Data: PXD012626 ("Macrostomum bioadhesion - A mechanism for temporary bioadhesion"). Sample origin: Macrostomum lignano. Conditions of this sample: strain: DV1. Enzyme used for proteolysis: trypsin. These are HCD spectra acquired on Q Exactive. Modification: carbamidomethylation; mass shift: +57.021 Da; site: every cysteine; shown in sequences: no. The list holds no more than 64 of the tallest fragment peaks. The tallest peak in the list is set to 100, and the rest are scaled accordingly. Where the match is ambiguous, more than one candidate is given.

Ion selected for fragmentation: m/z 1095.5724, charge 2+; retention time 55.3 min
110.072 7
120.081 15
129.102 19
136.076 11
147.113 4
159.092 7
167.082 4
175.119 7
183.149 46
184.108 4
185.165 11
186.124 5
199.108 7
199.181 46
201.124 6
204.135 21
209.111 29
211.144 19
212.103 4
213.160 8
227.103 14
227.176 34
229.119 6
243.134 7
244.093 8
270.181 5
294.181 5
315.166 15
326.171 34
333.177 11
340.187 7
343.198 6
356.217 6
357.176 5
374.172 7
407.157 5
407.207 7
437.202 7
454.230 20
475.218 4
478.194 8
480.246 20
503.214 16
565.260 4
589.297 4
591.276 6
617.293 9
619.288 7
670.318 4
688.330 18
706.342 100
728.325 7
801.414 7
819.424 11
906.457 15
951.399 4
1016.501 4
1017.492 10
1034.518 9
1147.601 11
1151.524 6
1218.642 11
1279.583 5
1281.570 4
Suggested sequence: LLEPIDQYAIQSLPEFEGK, 0.99
Formula: C101H156N22O32
Calculated mass: 2189.1256 Da
Precursor mass error: +2.1 ppm
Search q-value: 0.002
Precursor neutral mass: 2189.130 Da
Cleavage: one end was not made by the enzyme
Order not shown by the fragments: P4-Y8, P14-E15
Assignments: y6 = 706.342; a2 = 199.181; int(PI-CO) = 183.149; int(PID) = 326.171; b2 = 227.176; y2 = 204.135; y4 = 480.246; int(PIDQ) = 454.230; y1-H2O = 129.102; int(PI) = 211.144; y6-H2O = 688.330; int(PEFE) = 503.214; y8 = 906.457; imm F = 120.081; y3-H2O = 315.166; int(EP) = 227.103; y10 = 1147.601; imm Y = 136.076; y3 = 333.177; y7 = 819.424; y11 = 1218.642; y9-NH3 = 1017.492; int(PIDQY) = 617.293; y9 = 1034.518; int(DQYA) = 478.194; int(DQ) = 244.093; int(PEF) = 374.172; y7-H2O = 801.414; int(LEP) = 340.187; int(EP-CO) = 199.108; int(LE) = 243.134; b3 = 356.217; y5-H2O = 591.276; int(ID) = 229.119; int(SL) = 201.124; int(DQY) = 407.157; y2-H2O = 186.124; int(IDQ) = 357.176; y9-H2O = 1016.501; y1 = 147.113